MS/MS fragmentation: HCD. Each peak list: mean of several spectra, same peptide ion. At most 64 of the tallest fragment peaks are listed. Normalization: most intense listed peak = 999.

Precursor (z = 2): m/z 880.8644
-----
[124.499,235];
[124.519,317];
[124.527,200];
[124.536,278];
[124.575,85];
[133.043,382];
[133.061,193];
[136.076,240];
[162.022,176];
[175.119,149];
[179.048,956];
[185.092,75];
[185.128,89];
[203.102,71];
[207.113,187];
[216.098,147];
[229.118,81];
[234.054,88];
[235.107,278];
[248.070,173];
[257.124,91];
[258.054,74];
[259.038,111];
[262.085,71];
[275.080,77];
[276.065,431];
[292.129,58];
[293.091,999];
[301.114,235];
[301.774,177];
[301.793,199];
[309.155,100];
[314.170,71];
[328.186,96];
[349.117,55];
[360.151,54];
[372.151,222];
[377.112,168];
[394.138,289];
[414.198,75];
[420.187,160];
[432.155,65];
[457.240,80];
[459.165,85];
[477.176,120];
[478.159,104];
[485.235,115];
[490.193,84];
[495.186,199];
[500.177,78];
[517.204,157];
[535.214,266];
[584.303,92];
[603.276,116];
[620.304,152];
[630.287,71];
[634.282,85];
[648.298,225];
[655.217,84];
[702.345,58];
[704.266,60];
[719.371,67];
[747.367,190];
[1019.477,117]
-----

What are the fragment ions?
133.043 -> immonium C(cam), 136.076 -> immonium Y, 179.048 -> y1, 185.092 -> internal TT-H2O, 203.102 -> internal TT, 207.113 -> a2, 216.098 -> internal TN, 229.118 -> internal DI, 235.107 -> b2, 248.070 -> internal SC(cam), 257.124 -> internal AGQ, 262.085 -> internal C(cam)T, 275.080 -> y2-H2O, 276.065 -> y2-NH3, 292.129 -> b3, 293.091 -> y2, 301.114 -> internal GQD, 328.186 -> internal DIV, 349.117 -> internal SC(cam)T, 360.151 -> internal SNAS, 372.151 -> internal AGQD, 377.112 -> y3-NH3, 394.138 -> y3, 414.198 -> internal GQDI, 420.187 -> b4, 477.176 -> y4-H2O, 478.159 -> y4-NH3, 495.186 -> y4, 517.204 -> b5-H2O, 535.214 -> b5, 620.304 -> a6, 630.287 -> b6-H2O, 648.298 -> b6, 655.217 -> y5, 719.371 -> a7, 747.367 -> b7, 1019.477 -> b10

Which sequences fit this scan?
YAGQDIVSNASC(cam)TTNC(cam), 99%